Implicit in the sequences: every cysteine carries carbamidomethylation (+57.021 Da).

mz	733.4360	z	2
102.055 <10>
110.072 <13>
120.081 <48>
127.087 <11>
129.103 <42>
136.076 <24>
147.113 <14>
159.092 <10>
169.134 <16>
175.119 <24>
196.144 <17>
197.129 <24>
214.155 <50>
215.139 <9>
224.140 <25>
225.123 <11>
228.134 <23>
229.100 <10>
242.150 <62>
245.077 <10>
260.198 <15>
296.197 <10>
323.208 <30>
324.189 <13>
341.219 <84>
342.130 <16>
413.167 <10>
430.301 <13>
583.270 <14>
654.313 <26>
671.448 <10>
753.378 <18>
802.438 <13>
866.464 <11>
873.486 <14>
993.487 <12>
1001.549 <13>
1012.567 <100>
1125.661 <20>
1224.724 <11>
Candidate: QLVIPEDAGLAVLK (confident)
PTMs: none
Precursor mass error: +1.5 ppm
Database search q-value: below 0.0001
Precursor neutral mass: 1464.857 Da
Order taken from the database: Q1-L2, P5-D7, G9-L10, A11-V12
Fragment assignments:
y1	147.113
y2	260.198
y4	430.301
y7	671.448
y10	1012.567
y11	1125.661
y12	1224.724
b2	242.150
b3	341.219
b8	866.464
y1-H2O	129.103
b2-H2O	224.140
b2-NH3	225.123
b3-H2O	323.208
b3-NH3	324.189
a2	214.155
ED internal	245.077
PED internal	342.130
PEDA internal	413.167
PEDAGL internal	583.270
imm E	102.055

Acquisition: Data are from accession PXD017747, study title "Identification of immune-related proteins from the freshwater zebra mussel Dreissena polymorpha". The sample was obtained from Dreissena polymorpha. Digest: trypsin. Analysis was carried out on Q Exactive HF.